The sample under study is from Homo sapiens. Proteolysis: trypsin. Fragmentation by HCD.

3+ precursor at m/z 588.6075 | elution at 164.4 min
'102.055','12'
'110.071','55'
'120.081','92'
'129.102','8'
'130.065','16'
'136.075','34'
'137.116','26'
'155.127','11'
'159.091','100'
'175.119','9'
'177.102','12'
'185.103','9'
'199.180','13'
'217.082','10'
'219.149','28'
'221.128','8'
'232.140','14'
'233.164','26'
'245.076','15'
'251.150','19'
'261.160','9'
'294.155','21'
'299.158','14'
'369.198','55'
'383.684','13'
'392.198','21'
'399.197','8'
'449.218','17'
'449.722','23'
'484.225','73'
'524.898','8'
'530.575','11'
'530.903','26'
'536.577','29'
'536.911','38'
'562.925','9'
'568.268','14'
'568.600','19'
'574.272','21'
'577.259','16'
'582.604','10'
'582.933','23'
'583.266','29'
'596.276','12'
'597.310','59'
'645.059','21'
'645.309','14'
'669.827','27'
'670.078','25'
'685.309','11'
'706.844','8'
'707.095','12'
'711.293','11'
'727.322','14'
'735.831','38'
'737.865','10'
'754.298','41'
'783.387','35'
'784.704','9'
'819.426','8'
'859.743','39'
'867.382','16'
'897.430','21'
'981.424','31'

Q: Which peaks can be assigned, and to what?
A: 102.055 imm(E); 110.071 imm(H); 129.102 a1; 159.091 imm(W); 175.119 y1; 185.103 y3++; 217.082 int TD; 232.140 y2; 245.076 int DE; 294.155 b2; 299.158 y5++; 369.198 y3; 383.684 y6-NH3++; 392.198 y6++; 449.218 y7++; 484.225 y4; 536.577 y13+++; 536.911 y13+++ 13C; 582.604 precursor-H2O+++; 582.933 precursor-NH3+++; 583.266 precursor-NH3+++ 13C; 597.310 y5; 685.309 y11++; 727.322 y12-NH3++; 735.831 y12++; 754.298 b6; 783.387 y6; 867.382 b7; 897.430 y7; 981.424 b8

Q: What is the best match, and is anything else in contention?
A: [Carbamyl]-LHTDDELNWLDHGR 99%